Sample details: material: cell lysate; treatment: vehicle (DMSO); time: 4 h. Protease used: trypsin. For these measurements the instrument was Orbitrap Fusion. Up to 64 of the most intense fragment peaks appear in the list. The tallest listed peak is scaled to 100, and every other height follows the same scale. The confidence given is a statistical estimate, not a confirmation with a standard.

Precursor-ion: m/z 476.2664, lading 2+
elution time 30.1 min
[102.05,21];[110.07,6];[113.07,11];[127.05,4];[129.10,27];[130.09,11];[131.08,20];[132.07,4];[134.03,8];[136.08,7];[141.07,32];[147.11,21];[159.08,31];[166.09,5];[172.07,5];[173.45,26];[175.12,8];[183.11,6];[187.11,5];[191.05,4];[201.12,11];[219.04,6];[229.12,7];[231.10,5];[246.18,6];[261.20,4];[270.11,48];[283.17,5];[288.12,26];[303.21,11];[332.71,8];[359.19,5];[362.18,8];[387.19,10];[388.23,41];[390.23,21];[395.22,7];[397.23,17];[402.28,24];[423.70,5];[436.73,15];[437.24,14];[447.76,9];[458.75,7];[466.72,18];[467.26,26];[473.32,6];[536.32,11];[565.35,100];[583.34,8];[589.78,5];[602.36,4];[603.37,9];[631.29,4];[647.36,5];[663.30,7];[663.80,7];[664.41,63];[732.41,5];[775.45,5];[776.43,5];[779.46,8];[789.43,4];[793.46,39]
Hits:
#1 GTEVYVRK: almost certain
Formula: C42H70N12O13
Mass error: -0.3 ppm
Organism: Enterocloster citroniae
Observed mass: 950.518 Da
Matched peaks: y1 147.11 | y2 303.21 | y3 402.28 | y4 565.35 | y4^2 283.17 | y5 664.41 | y5^2 332.71 | y6 793.46 | y6^2 397.23 | y7^2 447.76 | b2 159.08 | b3 288.12 | b4 387.19 | y1-18 129.10 | y1-17 130.09 | y6-18 775.45 | y6-17 776.43 | y6-18^2 388.23 | b2-18 141.07 | b3-18 270.11 | a2 131.08 | a4 359.19 | precursor-18^2 467.26 | internal EV-28 201.12 | internal EV 229.12 | internal TE 231.10 | E immonium 102.05 | Y immonium 136.08